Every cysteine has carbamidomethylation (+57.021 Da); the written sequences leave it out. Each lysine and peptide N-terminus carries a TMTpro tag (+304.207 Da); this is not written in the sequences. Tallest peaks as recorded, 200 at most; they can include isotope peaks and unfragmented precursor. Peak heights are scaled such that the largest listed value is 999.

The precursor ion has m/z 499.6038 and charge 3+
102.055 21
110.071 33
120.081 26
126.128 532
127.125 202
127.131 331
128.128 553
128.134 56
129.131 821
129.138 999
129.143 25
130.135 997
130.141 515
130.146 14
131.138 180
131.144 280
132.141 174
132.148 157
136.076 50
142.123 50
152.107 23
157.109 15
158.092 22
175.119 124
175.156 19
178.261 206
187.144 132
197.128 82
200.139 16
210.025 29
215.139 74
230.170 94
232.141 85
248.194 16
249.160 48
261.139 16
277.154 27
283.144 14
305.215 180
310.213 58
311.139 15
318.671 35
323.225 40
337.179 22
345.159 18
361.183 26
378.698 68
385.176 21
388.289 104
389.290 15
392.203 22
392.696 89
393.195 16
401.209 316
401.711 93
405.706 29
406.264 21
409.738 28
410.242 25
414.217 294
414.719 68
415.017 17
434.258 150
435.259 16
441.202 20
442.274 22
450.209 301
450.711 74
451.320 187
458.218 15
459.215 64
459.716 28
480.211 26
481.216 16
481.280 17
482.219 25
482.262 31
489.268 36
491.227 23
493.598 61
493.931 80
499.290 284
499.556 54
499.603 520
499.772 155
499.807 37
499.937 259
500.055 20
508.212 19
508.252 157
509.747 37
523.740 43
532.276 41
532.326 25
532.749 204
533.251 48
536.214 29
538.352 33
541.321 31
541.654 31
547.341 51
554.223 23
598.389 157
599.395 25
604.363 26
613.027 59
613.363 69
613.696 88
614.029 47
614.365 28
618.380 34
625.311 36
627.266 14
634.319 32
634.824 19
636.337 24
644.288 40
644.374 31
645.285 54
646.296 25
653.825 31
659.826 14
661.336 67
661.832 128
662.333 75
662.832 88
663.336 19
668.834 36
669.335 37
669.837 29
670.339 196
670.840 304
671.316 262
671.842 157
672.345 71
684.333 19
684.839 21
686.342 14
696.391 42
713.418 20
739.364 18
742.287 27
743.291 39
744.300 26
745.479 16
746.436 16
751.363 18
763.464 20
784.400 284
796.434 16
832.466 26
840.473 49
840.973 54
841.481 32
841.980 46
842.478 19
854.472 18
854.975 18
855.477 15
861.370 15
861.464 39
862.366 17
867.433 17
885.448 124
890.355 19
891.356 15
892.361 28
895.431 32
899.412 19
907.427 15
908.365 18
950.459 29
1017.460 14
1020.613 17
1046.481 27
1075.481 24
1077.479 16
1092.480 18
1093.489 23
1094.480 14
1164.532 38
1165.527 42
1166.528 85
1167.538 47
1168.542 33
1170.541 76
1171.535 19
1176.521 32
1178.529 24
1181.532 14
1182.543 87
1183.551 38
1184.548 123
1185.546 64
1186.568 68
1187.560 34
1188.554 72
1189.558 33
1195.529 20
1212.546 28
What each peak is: none
Peptide call: unknown

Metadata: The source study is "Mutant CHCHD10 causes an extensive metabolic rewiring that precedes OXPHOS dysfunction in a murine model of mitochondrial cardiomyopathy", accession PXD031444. Origin (species): Mus musculus. Sample conditions: material: heart. Peptides were produced with trypsin as the protease. MS2 spectra: HCD, acquired on Orbitrap Fusion Lumos.